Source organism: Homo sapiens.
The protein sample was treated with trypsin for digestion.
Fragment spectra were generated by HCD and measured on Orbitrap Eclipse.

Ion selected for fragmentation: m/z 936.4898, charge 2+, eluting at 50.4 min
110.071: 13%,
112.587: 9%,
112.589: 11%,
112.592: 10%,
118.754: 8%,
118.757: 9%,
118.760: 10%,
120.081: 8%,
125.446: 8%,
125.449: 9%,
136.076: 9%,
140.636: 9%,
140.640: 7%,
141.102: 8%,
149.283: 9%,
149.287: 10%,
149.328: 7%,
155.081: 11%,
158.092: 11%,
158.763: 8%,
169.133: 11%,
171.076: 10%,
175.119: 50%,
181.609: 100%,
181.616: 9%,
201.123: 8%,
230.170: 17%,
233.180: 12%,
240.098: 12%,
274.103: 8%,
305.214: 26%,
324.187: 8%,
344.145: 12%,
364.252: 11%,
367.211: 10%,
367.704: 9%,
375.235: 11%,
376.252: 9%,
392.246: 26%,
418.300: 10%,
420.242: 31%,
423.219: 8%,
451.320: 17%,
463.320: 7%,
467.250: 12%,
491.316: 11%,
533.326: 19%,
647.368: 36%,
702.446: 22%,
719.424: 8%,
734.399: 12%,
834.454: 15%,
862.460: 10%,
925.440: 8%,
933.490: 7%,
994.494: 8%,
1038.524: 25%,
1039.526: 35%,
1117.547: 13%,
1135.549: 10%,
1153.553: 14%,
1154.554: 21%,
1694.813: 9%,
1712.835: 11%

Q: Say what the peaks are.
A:
mz,ion
158.09,y1-NH3
175.12,y1
305.21,cleaved tag
344.15,internal LDD
364.25,a1
375.24,y3
392.25,b1
463.32,a2
491.32,b2
719.42,b4
834.45,b5
925.44,y8
1038.52,y9
1135.55,y10-H2O
1153.55,y10
1154.55,y10 isotope

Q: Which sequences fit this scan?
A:
* (+304.21)-SVLDDLTSC(+57.02)TTSLR 99%

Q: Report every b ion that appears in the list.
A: b1, b2, b4 and b5.

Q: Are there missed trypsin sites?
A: Missed cleavages: none.

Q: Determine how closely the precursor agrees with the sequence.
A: The theoretical value, m/z 936.4888, yields a relative error of +1.0 ppm.

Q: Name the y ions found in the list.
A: y1, y3, y8, y9 and y10.